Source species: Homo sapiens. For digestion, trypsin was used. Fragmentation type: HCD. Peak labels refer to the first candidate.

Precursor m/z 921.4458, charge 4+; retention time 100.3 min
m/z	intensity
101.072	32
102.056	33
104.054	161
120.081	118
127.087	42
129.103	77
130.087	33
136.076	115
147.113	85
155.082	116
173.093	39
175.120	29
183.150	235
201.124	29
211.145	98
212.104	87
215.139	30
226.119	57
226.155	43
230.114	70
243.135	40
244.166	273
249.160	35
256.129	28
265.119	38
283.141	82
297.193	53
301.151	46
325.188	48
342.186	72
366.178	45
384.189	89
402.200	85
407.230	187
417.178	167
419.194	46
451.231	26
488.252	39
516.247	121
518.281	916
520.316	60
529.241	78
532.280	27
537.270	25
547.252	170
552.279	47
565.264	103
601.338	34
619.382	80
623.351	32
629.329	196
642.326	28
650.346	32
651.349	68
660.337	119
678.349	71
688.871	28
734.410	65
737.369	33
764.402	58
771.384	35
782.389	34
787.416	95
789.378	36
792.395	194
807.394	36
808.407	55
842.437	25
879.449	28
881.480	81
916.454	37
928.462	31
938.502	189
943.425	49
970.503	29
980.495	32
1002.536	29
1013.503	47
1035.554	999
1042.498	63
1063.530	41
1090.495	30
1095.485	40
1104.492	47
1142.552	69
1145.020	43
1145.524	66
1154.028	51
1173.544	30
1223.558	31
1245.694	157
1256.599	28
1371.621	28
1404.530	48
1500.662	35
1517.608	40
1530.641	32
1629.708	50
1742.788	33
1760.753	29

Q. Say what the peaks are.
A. 147.113 (y1 +K); 244.166 (y2 +P); 407.230 (y3 +Y); 520.316 (y4 +I); 619.382 (y5 +V); 734.410 (y6 +D); 881.480 (y7 +F); 938.502 (y8 +G); 1035.554 (y9 +P); 518.281 (y9²⁺); 1245.694 (y11 +PL); 623.351 (y11²⁺); 688.871 (y12²⁺ +M); 916.454 (y24³⁺); 230.114 (b3 +GAT); 301.151 (b4 +A); 402.200 (b5 +T); 565.264 (b6 +Y); 678.349 (b7 +I); 807.394 (b8 +E); 1104.492 (b20²⁺); 1154.028 (b21²⁺ +V); 129.103 (y1-H2O); 130.087 (y1-NH3); 226.155 (y2-H2O); 212.104 (b3-H2O); 283.141 (b4-H2O); 384.189 (b5-H2O); 547.252 (b6-H2O); 660.337 (b7-H2O); 789.378 (b8-H2O); 1095.485 (b20-H2O²⁺); 1145.020 (b21-H2O²⁺); 1145.524 (b21-NH3²⁺); 101.072 (a2); 537.270 (a6); 127.087 (int. PG-CO); 155.082 (int. PG); 173.093 (int. AT); 183.150 (int. PL-CO); 201.124 (int. SI); 211.145 (int. PL); 215.139 (int. IE-CO); 243.135 (int. IE); 265.119 (int. TY); 342.186 (int. MPL); 366.178 (int. IHD); 417.178 (int. PGFD); 419.194 (int. GFDV); 451.231 (int. HDVV); 516.247 (int. PGFDV); 629.329 (int. PGFDVI); 102.056 (imm. E); 104.054 (imm. M); 120.081 (imm. F); 136.076 (imm. Y)

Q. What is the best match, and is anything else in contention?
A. {"GATATYIEEDDVNNYSIHDVVMPLPGFDVIYPK": "99%"}

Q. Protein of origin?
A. Pseudouridylate synthase 7 homolog (PUS7, Q96PZ0), residues 508 to 540.

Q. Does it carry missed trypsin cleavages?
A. No missed sites.

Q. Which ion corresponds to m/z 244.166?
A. The annotation at m/z 244.166 is y2, which stands for the last 2 residues (PK), charge 1+.